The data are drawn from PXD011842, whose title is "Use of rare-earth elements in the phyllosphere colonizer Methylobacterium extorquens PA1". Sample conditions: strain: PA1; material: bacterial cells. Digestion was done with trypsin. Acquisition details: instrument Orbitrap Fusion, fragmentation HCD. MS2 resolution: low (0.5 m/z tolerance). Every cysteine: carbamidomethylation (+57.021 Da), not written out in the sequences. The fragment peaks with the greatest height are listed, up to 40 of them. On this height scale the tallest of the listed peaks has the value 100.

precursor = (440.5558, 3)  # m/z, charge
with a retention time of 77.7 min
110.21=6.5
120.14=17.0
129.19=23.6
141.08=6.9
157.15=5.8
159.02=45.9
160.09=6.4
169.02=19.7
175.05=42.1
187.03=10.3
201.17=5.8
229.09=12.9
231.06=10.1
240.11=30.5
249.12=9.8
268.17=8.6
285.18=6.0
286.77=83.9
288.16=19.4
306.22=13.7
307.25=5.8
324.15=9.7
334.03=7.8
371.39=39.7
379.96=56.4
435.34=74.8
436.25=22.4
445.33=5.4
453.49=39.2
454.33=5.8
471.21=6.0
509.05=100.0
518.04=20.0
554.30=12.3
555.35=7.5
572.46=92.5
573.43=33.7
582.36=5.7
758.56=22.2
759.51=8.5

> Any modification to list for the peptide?
No reportable modification.

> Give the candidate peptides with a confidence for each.
EGVEFWHFLR, 0.99

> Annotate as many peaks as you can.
{"110.21": "Imm-H", "120.14": "Imm-F", "157.15": "y1-H2O", "159.02": "Imm-W", "169.02": "b2-H2O", "175.05": "y1", "187.03": "b2", "268.17": "b3-H2O", "286.77": "y4^2", "288.16": "y2", "379.96": "y5^2", "435.34": "y3", "436.25": "y3+i", "453.49": "y6^2", "518.04": "y7^2", "554.30": "y4-H2O", "572.46": "y4", "758.56": "y5", "759.51": "y5+i"}

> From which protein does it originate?
Hopanoid biosynthesis associated radical SAM protein HpnJ (hpnJ, A0A1S1P5S0), residues 459 to 468.

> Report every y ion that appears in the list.
y1, y2, y3, y4, y5, y6 and y7.